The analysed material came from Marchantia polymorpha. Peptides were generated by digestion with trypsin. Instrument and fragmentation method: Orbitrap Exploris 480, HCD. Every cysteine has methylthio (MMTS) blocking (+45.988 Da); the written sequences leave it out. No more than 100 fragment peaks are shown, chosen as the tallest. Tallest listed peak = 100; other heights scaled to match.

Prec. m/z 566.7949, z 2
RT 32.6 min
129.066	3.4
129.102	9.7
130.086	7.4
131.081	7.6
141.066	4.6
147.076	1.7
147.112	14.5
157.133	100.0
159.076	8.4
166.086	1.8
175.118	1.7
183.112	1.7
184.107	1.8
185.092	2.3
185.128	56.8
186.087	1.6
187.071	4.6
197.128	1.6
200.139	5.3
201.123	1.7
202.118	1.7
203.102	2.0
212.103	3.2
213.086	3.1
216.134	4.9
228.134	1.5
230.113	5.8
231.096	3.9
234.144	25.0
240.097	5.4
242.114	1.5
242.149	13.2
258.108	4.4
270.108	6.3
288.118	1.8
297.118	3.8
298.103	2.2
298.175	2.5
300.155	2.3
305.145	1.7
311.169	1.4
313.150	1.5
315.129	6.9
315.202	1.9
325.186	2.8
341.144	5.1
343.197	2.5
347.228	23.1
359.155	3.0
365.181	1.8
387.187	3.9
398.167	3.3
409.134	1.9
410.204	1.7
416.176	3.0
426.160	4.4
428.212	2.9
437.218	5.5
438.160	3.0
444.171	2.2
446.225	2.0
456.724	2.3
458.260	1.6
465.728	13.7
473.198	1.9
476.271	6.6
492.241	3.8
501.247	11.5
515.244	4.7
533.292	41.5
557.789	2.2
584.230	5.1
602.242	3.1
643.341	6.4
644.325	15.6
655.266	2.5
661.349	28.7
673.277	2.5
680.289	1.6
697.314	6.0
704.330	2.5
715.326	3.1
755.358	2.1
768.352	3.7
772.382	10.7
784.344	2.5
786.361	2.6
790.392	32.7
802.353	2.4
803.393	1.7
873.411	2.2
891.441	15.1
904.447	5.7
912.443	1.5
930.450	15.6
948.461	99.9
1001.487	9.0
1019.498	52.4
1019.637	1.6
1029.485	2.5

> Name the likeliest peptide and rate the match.
LAGTEQGELSK, 99%

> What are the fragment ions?
ion	m/z
int(AG)	129.066
y1-18	129.102
y1-17	130.086
int(GT-28)	131.081
int(GT-18)	141.066
y1	147.112
a2	157.133
int(GT)	159.076
int(LS-18)	183.112
b2	185.128
int(QG)	186.087
int(GE)	187.071
int(LS)	201.123
int(TE-28)	203.102
int(AGT-18)	212.103
int(TE-18)	213.086
y2-18	216.134
int(AGT)	230.113
int(TE)	231.096
y2	234.144
int(EQ-18)	240.097
b3	242.149
int(EQ)	258.108
int(GTE-18)	270.108
int(GTE)	288.118
int(EQG-18)	297.118
int(GEL)	300.155
int(EQG)	315.129
a4	315.202
b4-18	325.186
int(TEQ-18)	341.144
b4	343.197
y3	347.228
int(TEQ)	359.155
y7-17^2	387.187
int(GTEQ)	416.176
int(QGEL)	428.212
y8-18^2	437.218
int(EQGE)	444.171
y8^2	446.225
y4-18	458.260
y9-18^2	465.728
y4	476.271
y10-18^2	501.247
y5	533.292
precursor-18^2	557.789
y6-18	643.341
y6-17	644.325
y6	661.349
b8-18	768.352
y7-18	772.382
b8	786.361
y7	790.392
y8	891.441
y9-18	930.450
y9	948.461
y10-18	1001.487
y10	1019.498

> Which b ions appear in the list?
b2, b3, b4 and b8.

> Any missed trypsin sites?
Zero.

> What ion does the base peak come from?
m/z 157.133 is assigned as a2, that is, the first 2 residues (LA), charge 1+, minus CO.